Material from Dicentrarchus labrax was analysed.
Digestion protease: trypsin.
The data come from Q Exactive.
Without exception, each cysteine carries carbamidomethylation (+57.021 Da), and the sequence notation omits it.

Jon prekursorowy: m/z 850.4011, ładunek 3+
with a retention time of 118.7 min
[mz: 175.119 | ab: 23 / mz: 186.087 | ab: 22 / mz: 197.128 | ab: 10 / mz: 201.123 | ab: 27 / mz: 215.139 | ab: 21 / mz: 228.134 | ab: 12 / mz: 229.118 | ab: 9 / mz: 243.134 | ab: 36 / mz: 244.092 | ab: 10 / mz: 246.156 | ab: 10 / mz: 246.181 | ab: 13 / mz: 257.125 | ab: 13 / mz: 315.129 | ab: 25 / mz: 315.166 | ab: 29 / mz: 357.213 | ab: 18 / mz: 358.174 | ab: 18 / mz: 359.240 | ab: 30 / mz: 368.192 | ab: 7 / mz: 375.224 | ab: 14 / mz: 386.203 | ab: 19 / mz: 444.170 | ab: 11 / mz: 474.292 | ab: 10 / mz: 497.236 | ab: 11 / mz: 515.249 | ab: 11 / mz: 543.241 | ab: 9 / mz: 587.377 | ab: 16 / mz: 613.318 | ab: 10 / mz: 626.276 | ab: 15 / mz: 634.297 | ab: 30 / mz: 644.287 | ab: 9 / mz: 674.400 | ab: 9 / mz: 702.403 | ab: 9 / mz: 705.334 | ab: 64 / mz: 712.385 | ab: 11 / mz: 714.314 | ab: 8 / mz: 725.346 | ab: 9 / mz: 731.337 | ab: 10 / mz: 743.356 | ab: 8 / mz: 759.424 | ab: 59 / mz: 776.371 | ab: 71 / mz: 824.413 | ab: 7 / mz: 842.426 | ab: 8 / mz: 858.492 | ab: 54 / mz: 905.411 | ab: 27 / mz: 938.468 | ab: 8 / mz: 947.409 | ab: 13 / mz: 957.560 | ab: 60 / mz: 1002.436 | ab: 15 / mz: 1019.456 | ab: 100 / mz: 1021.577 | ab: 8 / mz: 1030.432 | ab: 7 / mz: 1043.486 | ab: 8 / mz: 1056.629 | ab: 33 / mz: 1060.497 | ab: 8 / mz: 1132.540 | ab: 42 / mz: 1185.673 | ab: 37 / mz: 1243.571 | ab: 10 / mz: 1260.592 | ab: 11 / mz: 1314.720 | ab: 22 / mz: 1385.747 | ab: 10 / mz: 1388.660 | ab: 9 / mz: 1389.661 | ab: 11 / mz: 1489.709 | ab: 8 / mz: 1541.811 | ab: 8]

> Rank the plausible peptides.
* LEMSGNVTDITGAQINEAACDLAR [very strong, 99%]

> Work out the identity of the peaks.
- 175.119: y1+
- 215.139: a2+
- 228.134: internal IN
- 229.118: internal DI
- 243.134: b2+
- 244.092: internal NE
- 246.156: y2+
- 257.125: internal GAQ
- 315.129: internal NEA
- 358.174: internal SGNV
- 359.240: y3+
- 634.297: y5+
- 705.334: y6+
- 714.314: b7-NH3+
- 731.337: b7+
- 776.371: y7+
- 905.411: y8+
- 947.409: b9+
- 1002.436: y9-NH3+
- 1019.456: y9+
- 1060.497: b10+
- 1132.540: y10+
- 1243.571: y11-NH3+
- 1260.592: y11+
- 1388.660: y13+
- 1389.661: y13+ isotope
- 1489.709: y14+
Likely co-fragmented peptide: SINAEEVVVGDLVEVK (2+, m/z 850.46): b2+ 201.123, y2+ 246.181, b3+ 315.166, y3+ 375.224, b4+ 386.203, y4+ 474.292, b5+ 515.249, y5+ 587.377, b6+ 644.287, y6+ 702.403, b7+ 743.356, y7+ 759.424, b8+ 842.426, y8+ 858.492, y9+ 957.560, y10+ 1056.629, y11+ 1185.673, y12+ 1314.720, y13+ 1385.747